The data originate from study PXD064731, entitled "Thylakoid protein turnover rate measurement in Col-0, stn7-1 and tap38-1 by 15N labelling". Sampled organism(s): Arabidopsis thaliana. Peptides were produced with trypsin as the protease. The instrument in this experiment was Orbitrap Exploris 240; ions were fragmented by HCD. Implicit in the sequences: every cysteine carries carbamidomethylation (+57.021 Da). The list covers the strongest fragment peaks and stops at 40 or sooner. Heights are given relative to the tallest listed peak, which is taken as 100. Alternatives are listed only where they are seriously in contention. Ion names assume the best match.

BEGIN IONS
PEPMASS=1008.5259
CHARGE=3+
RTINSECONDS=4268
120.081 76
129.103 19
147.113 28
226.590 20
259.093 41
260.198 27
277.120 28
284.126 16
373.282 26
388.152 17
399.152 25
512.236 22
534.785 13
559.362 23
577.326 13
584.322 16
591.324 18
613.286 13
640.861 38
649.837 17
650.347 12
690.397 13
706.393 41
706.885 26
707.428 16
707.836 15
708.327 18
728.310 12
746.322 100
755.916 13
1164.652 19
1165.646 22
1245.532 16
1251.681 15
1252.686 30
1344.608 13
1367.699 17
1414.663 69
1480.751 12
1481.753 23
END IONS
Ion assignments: 129.10: y1-H2O; 147.11: y1; 534.79: b9++; 591.32: b10++; 640.86: b11++; 707.84: y11++; 755.92: b13++; 1414.66: y11
Best match: KPVEKEDEIIVMVVPDYQMLEYVEK, probability 0.90
Modifications: none
Molecular formula: C137H219N29O43S2